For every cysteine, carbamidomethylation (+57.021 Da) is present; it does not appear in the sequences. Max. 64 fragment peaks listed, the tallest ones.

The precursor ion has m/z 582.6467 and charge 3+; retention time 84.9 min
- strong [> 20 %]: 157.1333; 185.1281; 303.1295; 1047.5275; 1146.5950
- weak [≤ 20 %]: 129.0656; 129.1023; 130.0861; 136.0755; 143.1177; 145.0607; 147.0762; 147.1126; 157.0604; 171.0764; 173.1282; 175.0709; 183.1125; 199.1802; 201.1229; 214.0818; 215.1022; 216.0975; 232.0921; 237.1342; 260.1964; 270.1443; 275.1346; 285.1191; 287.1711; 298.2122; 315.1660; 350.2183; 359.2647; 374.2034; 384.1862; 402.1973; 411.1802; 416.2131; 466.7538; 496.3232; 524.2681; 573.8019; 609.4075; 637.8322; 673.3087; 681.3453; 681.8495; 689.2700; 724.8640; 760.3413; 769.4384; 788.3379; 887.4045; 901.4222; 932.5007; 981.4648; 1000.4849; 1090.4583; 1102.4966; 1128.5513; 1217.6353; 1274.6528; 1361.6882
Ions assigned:
mz,ion
129.0656,internal GA
129.1023,y1-H2O
130.0861,y1-NH3
136.0755,imm(Y)
145.0607,internal SG
147.0762,internal SS-CO
147.1126,y1
157.0604,internal SS-H2O
157.1333,a2
173.1282,internal LS-CO
175.0709,internal SS
183.1125,internal LS-H2O
185.1281,b2
201.1229,internal LS
214.0818,internal SSG-H2O
215.1022,internal VD
216.0975,internal SGA
232.0921,internal SSG
237.1342,internal HV
260.1964,y2
298.2122,b3
303.1295,internal SSGA
315.1660,internal SGAV
350.2183,internal LHV
359.2647,y3
411.1802,internal CLH
466.7538,y7++
496.3232,y4
524.2681,y8++
573.8019,y9++
609.4075,y5
637.8322,y11++
681.3453,y12++
681.8495,y12++ isotope
724.8640,y13++
769.4384,y6
932.5007,y7
1047.5275,y8
1146.5950,y9
1217.6353,y10
1274.6528,y11
1361.6882,y12
Possible peptides: {"ALLSSGAVDYCLHVLK": "99%"}
Monoisotopic mass: 1744.9182 Da
Precursor error: +0.0 ppm
Matched intensity: 83%
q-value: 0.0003
Specificity: one end was not made by the enzyme
Residues whose order the peaks leave open: A1-L2

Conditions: The sample was digested using trypsin. Precursors were fragmented using HCD; instrument: Orbitrap Exploris 480.